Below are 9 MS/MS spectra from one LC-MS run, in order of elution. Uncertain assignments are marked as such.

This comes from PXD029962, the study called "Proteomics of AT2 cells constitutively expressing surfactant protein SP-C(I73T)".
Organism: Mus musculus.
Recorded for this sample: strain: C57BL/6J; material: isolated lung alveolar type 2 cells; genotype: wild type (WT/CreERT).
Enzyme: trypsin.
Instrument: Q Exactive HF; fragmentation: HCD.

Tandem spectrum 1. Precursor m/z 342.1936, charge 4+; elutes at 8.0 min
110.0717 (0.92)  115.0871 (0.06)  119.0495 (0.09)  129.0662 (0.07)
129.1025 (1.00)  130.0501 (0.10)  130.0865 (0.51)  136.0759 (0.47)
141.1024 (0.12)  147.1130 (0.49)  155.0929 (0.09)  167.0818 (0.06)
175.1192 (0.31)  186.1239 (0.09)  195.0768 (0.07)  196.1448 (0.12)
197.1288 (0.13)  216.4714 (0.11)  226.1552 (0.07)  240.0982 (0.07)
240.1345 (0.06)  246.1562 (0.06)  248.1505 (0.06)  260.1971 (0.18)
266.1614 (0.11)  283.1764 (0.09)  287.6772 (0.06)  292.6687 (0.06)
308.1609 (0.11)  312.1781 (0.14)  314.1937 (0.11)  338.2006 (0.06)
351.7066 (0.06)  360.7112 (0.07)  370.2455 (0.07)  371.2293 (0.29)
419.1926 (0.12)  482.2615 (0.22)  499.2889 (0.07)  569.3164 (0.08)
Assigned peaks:
m/z 147.1130: y1
m/z 260.1971: y2
m/z 266.1614: b2
m/z 360.7112: b6++
m/z 129.1025: y1-H2O
m/z 130.0865: y1-NH3
m/z 370.2455: y3-H2O
m/z 371.2293: y3-NH3
m/z 499.2889: y4-H2O
m/z 248.1505: b2-H2O
m/z 351.7066: b6-H2O++
m/z 110.0717: imm H
Candidate: HKPK(+57.02)ATEEQLK
Estimated confidence: 0.30
Lower-ranked matches: none found

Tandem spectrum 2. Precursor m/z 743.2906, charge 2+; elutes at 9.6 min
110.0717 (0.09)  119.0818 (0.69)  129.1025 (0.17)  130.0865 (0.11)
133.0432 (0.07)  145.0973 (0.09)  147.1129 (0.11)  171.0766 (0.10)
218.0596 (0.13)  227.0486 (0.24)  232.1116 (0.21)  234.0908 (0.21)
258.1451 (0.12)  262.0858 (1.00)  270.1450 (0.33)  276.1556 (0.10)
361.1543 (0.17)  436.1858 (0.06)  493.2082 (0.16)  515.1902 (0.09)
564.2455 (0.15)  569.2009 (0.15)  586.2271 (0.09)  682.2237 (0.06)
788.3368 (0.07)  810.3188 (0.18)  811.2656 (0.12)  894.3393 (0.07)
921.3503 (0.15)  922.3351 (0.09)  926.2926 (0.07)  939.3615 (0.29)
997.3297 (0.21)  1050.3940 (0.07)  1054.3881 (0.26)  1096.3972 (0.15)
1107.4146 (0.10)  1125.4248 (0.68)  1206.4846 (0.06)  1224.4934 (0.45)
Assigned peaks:
m/z 147.1129: y1
m/z 276.1556: y2
m/z 436.1858: y3
m/z 493.2082: y4
m/z 564.2455: y5
m/z 788.3368: y7
m/z 939.3615: y8
m/z 1054.3881: y9
m/z 1125.4248: y10
m/z 1224.4934: y11
m/z 262.0858: b2
m/z 361.1543: b3
m/z 922.3351: b8
m/z 1050.3940: b10
m/z 129.1025: y1-H2O
m/z 130.0865: y1-NH3
m/z 258.1451: y2-H2O
m/z 921.3503: y8-H2O
m/z 1107.4146: y10-H2O
m/z 1206.4846: y11-H2O
m/z 234.0908: a2
m/z 894.3393: a8
m/z 218.0596: GC(+57.02) internal
m/z 110.0717: imm H
m/z 133.0432: imm C(cam)
Candidate: TC(+57.02)VADESHAGC(+57.02)EK + a sodium ion in place of a proton (+21.982 Da) (site open)
Estimated confidence: 0.90
Lower-ranked matches: none found

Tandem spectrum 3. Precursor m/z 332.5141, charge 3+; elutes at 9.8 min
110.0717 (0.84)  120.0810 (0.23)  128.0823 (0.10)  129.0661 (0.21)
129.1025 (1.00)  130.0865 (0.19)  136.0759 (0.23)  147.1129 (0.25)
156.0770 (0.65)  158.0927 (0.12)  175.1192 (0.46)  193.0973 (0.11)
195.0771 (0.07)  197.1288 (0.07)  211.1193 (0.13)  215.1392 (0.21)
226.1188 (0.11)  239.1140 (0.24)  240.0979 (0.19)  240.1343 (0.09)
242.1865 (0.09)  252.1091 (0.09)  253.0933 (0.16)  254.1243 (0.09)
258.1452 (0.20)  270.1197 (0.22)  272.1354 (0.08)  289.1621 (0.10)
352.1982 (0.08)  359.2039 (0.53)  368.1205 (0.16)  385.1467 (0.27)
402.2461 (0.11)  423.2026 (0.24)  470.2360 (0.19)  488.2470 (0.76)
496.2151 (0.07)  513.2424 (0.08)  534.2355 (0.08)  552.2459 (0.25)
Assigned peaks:
m/z 156.0770: y1
m/z 270.1197: y2
m/z 385.1467: y3
m/z 513.2424: y4
m/z 252.1091: y2-H2O
m/z 253.0933: y2-NH3
m/z 368.1205: y3-NH3
m/z 496.2151: y4-NH3
m/z 352.1982: b3-H2O
m/z 110.0717: imm H
Candidate: IQQLKN(+0.98)NH
Estimated confidence: 0.95
Lower-ranked matches: none found

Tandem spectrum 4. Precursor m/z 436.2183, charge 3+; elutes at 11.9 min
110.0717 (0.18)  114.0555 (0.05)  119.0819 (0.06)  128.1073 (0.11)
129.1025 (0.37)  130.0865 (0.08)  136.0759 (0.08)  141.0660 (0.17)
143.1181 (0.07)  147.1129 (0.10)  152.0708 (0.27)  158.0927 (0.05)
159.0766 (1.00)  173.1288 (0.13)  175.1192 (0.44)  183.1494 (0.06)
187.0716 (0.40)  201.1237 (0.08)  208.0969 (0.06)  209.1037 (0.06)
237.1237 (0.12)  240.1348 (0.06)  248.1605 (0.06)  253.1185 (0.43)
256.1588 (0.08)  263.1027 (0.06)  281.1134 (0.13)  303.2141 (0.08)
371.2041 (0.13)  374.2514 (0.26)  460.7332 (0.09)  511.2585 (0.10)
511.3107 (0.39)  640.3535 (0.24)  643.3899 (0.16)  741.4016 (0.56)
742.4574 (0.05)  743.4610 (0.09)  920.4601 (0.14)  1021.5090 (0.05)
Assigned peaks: no ion series assigned
Candidate: unassigned

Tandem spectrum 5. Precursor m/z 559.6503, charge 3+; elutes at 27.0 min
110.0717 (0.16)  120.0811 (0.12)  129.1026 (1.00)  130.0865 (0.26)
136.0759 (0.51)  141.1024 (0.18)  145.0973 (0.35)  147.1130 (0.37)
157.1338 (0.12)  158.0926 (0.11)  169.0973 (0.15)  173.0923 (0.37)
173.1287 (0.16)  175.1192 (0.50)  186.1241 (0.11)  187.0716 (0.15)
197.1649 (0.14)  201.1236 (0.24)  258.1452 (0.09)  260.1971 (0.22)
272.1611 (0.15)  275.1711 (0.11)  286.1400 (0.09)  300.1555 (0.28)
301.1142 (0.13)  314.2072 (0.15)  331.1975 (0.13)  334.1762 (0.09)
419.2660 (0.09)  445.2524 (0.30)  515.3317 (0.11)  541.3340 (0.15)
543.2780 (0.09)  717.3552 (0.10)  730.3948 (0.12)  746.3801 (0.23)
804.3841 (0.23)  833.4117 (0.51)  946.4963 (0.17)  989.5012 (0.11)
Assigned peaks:
m/z 147.1130: y1
m/z 275.1711: y3
m/z 717.3552: y7
m/z 804.3841: y8
m/z 989.5012: y9
m/z 730.3948: b13++
m/z 129.1026: y1-H2O
m/z 130.0865: y1-NH3
m/z 201.1236: y2-NH3
m/z 258.1452: y3-NH3
m/z 543.2780: y10-NH3++
m/z 334.1762: LGY internal
m/z 136.0759: imm Y
Candidate: KILGYIK(+57.02)SGQQEGAK
Estimated confidence: 0.20
Lower-ranked matches: K(+57.02)ILGYIKSGQQEGAK (prob. 0.10); (+57.02)-KILGYIKSGQQEGAK (prob. 0.10)
The site of the modification is ambiguous.

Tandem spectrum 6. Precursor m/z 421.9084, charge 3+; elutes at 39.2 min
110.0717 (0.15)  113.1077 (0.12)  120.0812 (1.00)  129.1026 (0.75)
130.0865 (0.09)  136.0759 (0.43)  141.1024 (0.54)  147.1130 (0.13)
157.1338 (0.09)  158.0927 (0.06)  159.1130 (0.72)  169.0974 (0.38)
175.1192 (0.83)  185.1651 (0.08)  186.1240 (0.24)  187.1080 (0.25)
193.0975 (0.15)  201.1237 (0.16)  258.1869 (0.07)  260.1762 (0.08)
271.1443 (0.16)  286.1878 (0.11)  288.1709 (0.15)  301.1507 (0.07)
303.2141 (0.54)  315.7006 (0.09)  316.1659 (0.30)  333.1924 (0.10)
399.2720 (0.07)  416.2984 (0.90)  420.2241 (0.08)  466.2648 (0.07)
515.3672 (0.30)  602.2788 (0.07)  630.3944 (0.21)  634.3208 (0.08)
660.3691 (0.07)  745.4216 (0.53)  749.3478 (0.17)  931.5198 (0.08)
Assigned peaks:
m/z 175.1192: y1
m/z 303.2141: y2
m/z 416.2984: y3
m/z 515.3672: y4
m/z 258.1869: y4++
m/z 630.3944: y5
m/z 315.7006: y5++
m/z 745.4216: y6
m/z 931.5198: y8
m/z 466.2648: y8++
m/z 333.1924: b2
m/z 420.2241: b3
m/z 634.3208: b5
m/z 749.3478: b6
m/z 158.0927: y1-NH3
m/z 286.1878: y2-NH3
m/z 399.2720: y3-NH3
m/z 316.1659: b2-NH3
m/z 159.1130: SV-CO internal
m/z 169.0974: SV-H2O internal
m/z 187.1080: SV internal
m/z 120.0812: imm F
Candidate: FK(+57.02)SVDDVIKR
Estimated confidence: 0.40
Lower-ranked matches: (+57.02)-FKSVDDVIKR (prob. 0.30)
The site of the modification is ambiguous.

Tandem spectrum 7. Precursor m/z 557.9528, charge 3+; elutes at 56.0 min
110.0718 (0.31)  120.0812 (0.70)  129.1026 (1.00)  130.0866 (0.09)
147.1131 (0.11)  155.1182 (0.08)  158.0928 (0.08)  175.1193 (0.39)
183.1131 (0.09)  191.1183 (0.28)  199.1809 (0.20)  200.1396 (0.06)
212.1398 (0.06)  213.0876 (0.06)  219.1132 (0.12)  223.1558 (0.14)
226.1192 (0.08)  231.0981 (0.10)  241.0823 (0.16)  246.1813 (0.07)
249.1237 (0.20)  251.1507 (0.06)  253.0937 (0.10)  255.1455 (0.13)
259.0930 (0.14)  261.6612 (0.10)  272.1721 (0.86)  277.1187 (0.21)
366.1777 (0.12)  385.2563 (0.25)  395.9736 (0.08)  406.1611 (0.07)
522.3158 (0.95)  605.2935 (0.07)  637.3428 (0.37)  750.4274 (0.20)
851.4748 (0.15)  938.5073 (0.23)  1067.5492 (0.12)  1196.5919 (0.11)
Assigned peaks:
m/z 175.1193: y1
m/z 272.1721: y2
m/z 385.2563: y3
m/z 522.3158: y4
m/z 261.6612: y4++
m/z 637.3428: y5
m/z 750.4274: y6
m/z 851.4748: y7
m/z 938.5073: y8
m/z 1067.5492: y9
m/z 1196.5919: y10
m/z 200.1396: b2
m/z 605.2935: b5
m/z 158.0928: y1-NH3
m/z 255.1455: y2-NH3
m/z 183.1131: b2-NH3
m/z 191.1183: AF-CO internal
m/z 219.1132: AF internal
m/z 223.1558: HI-CO internal
m/z 231.0981: EE-CO internal
m/z 241.0823: EE-H2O internal
m/z 249.1237: FE-CO internal
m/z 251.1507: HI internal
m/z 253.0937: N(+0.98)H internal
m/z 259.0930: EE internal
m/z 277.1187: FE internal
m/z 366.1777: LN(+0.98)H internal
m/z 406.1611: FEE internal
m/z 110.0718: imm H
m/z 120.0812: imm F
Candidate: KAFEEESTLN(+0.98)HIPR
Estimated confidence: 0.99
Lower-ranked matches: none found

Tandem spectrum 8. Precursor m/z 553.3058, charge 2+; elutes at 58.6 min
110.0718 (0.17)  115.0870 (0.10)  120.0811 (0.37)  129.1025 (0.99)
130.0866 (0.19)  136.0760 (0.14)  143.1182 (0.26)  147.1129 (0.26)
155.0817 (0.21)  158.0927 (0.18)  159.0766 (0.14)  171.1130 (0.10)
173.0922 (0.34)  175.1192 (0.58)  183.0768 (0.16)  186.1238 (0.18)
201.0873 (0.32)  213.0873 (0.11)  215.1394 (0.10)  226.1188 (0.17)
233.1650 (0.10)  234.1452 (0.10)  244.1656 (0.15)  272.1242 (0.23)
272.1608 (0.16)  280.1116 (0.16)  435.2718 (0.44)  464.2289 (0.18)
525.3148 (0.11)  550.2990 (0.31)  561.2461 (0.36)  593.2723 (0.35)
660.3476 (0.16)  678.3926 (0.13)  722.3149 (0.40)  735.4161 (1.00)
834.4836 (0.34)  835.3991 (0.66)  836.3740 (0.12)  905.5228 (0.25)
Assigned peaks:
m/z 175.1192: y1
m/z 435.2718: y3
m/z 550.2990: y4
m/z 678.3926: y5
m/z 735.4161: y6
m/z 834.4836: y7
m/z 905.5228: y8
m/z 201.0873: b2
m/z 272.1242: b3
m/z 158.0927: y1-NH3
m/z 183.0768: b2-H2O
m/z 173.0922: a2
m/z 143.1182: AV-CO internal
m/z 171.1130: AV internal
m/z 186.1238: GK internal
m/z 120.0811: imm F
Candidate: EAAVGKDLFR
Estimated confidence: 0.99
Lower-ranked matches: none found

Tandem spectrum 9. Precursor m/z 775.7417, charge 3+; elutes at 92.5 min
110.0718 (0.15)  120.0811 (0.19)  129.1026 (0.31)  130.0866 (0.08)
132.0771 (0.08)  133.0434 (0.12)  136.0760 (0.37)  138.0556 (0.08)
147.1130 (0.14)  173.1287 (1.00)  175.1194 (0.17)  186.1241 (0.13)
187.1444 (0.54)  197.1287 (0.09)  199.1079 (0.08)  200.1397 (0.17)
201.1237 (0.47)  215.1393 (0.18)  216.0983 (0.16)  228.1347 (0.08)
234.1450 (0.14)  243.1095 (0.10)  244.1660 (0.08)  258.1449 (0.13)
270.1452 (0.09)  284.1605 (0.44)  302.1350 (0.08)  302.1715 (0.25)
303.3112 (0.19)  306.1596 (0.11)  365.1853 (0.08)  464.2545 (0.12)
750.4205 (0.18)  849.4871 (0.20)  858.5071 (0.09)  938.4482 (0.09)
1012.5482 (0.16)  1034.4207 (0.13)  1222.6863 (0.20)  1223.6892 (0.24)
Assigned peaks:
m/z 147.1130: y1
m/z 234.1450: y2
m/z 365.1853: y3
m/z 464.2545: y4
m/z 750.4205: y6
m/z 849.4871: y7
m/z 1012.5482: y8
m/z 1222.6863: y10
m/z 201.1237: b2
m/z 302.1715: b3
m/z 129.1026: y1-H2O
m/z 130.0866: y1-NH3
m/z 284.1605: b3-H2O
m/z 173.1287: a2
m/z 187.1444: IT-CO internal
m/z 197.1287: IT-H2O internal
m/z 215.1393: IT internal
m/z 216.0983: TN internal
m/z 243.1095: NQ internal
m/z 133.0434: imm C(cam)
m/z 136.0760: imm Y
m/z 1223.6892: y10 13C
Candidate: SITIANQTNC(+57.02)PLYVTK(+57.02)VMSK
Estimated confidence: 0.75
Lower-ranked matches: none found